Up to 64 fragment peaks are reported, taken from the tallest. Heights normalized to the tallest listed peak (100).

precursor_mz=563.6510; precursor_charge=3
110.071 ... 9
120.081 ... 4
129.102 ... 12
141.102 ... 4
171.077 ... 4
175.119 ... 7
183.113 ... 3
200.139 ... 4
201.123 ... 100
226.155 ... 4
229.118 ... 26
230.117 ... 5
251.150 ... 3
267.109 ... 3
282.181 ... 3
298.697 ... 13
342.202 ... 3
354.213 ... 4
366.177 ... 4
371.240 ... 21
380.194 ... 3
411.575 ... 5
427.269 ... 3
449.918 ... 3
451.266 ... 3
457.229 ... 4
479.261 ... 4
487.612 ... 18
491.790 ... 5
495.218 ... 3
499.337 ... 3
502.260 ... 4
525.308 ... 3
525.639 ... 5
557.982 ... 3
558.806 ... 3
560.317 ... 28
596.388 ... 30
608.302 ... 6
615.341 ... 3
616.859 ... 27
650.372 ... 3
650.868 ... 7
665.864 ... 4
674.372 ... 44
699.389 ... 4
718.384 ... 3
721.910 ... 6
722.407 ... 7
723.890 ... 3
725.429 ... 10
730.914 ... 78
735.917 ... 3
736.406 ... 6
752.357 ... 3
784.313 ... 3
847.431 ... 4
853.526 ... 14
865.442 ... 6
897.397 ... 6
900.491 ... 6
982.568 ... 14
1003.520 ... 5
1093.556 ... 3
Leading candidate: DILDLHEKEPKPVR
Estimated probability: 0.99
Modified residues: none | Calculated monoisotopic mass: 1687.9257 Da | Error: +3.2 ppm | Intensity explained: 81% | Cleavages seen: 12 of 13 | From protein: Beta-galactosidase (Amuc_0771, B2UQ71) | Location: 609-622 | Organism: Akkermansia muciniphila | Order not shown by the fragments: P12-V13
Fragment ions:
| m/z | ion |
|---|---|
| 175.119 | y1 |
| 371.240 | y3 |
| 499.337 | y4 |
| 596.388 | y5 |
| 298.697 | y5^2+ |
| 725.429 | y6 |
| 853.526 | y7 |
| 427.269 | y7^2+ |
| 982.568 | y8 |
| 491.790 | y8^2+ |
| 560.317 | y9^2+ |
| 616.859 | y10^2+ |
| 674.372 | y11^2+ |
| 449.918 | y11^3+ |
| 730.914 | y12^2+ |
| 487.612 | y12^3+ |
| 525.308 | y13^3+ |
| 229.118 | b2 |
| 342.202 | b3 |
| 457.229 | b4 |
| 1093.556 | b9 |
| 354.213 | y3-NH3 |
| 665.864 | y11-NH3^2+ |
| 721.910 | y12-H2O^2+ |
| 722.407 | y12-NH3^2+ |
| 201.123 | a2 |
| 226.155 | int PK |
| 251.150 | int LH |
| 267.109 | int HE |
| 366.177 | int DLH |
| 380.194 | int LHE |
| 479.261 | int LDLH |
| 495.218 | int DLHE |
| 110.071 | H immonium |
| 525.639 | y13^3+ M+1 |

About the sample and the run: The specimen is from Akkermansia muciniphila ATCC BAA-835. Sample conditions: strain: MucT (ATCC BAA-835); material: cells; medium: basal medium; treatment: vehicle control; time: 12 h. enzyme=trypsin. Acquired on Orbitrap Exploris 480 with HCD.